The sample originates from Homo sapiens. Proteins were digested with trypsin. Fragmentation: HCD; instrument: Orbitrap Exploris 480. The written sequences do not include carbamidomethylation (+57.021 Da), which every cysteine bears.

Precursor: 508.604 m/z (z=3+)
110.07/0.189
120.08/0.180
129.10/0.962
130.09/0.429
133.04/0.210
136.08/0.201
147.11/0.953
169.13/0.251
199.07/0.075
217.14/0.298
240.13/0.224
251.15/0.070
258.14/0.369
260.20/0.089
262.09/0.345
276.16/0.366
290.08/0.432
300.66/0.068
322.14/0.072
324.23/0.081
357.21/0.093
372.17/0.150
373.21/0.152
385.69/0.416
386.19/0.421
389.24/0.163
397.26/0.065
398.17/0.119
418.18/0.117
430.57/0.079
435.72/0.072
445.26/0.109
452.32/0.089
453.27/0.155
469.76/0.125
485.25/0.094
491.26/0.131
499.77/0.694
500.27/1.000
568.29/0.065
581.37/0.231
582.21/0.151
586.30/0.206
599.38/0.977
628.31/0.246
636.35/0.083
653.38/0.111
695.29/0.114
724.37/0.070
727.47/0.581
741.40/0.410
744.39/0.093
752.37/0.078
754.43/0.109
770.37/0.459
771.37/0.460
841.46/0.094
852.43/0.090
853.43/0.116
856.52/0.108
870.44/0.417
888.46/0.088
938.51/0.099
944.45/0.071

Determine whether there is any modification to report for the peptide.
No, there is none to report.

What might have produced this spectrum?
FSHITPSTQQHLK, very high, 99%

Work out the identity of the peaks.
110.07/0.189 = imm(H)
120.08/0.180 = imm(F)
129.10/0.962 = y1-H2O+
130.09/0.429 = y1-NH3+
133.04/0.210 = ?
136.08/0.201 = ?
147.11/0.953 = y1+
169.13/0.251 = ?
199.07/0.075 = ?
217.14/0.298 = ?
240.13/0.224 = ?
251.15/0.070 = ?
258.14/0.369 = ?
260.20/0.089 = y2+
262.09/0.345 = ?
276.16/0.366 = ?
290.08/0.432 = ?
300.66/0.068 = ?
322.14/0.072 = ?
324.23/0.081 = ?
357.21/0.093 = ?
372.17/0.150 = b3+
373.21/0.152 = ?
385.69/0.416 = b7++
386.19/0.421 = ?
389.24/0.163 = ?
397.26/0.065 = y3+
398.17/0.119 = ?
418.18/0.117 = ?
430.57/0.079 = y11+++
435.72/0.072 = ?
445.26/0.109 = ?
452.32/0.089 = ?
453.27/0.155 = ?
469.76/0.125 = y8++
485.25/0.094 = b4+
491.26/0.131 = ?
499.77/0.694 = ?
500.27/1.000 = ?
568.29/0.065 = b5-H2O+
581.37/0.231 = ?
582.21/0.151 = ?
586.30/0.206 = b5+
599.38/0.977 = ?
628.31/0.246 = ?
636.35/0.083 = y5-NH3+
653.38/0.111 = y5+
695.29/0.114 = ?
724.37/0.070 = ?
727.47/0.581 = ?
741.40/0.410 = ?
744.39/0.093 = ?
752.37/0.078 = b7-H2O+
754.43/0.109 = y6+
770.37/0.459 = b7+
771.37/0.460 = b7+ isotope
841.46/0.094 = y7+
852.43/0.090 = ?
853.43/0.116 = b8-H2O+
856.52/0.108 = ?
870.44/0.417 = ?
888.46/0.088 = ?
938.51/0.099 = y8+
944.45/0.071 = ?